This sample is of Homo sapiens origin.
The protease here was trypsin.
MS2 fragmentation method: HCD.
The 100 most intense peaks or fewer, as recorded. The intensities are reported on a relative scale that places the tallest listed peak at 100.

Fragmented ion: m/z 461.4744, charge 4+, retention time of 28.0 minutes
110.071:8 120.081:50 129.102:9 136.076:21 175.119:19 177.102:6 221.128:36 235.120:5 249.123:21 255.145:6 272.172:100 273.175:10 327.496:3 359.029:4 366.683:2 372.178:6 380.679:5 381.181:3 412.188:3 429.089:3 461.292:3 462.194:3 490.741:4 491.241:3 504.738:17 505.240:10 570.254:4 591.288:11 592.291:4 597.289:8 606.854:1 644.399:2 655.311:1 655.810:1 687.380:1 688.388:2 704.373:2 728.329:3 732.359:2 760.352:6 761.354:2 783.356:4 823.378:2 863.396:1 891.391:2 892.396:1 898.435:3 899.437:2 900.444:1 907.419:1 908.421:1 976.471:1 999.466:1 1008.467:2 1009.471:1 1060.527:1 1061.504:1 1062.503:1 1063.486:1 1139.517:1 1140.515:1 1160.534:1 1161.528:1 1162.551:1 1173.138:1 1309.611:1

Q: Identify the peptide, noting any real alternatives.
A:
  TFYPHHPQMLGFDPR (high)

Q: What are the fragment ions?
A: 175.119 y1+; 272.172 y2+; 591.288 y5+; 704.373 y6+; 1060.527 y9+; 249.123 b2+; 412.188 b3+; 783.356 b6+; 1008.467 b8+; 504.738 b8++; 1139.517 b9+; 570.254 b9++; 1309.611 b11+; 655.311 b11++; 255.145 y2-NH3+; 221.128 a2+; 235.120 int. PH; 372.178 int. PHH; 597.289 int. PHHPQ; 728.329 int. PHHPQM; 110.071 imm(H); 120.081 imm(F); 136.076 imm(Y); 273.175 y2+ isotope; 505.240 b8++ isotope; 592.291 y5+ isotope; 655.810 b11++ isotope; 1009.471 b8+ isotope; 1140.515 b9+ isotope

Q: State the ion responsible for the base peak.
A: m/z 272.172 is due to y2+, that is, the last 2 residues (PR), charge 1+.

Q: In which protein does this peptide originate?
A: Protein PRRC2B (PRRC2B, Q5JSZ5), residues 659 to 673.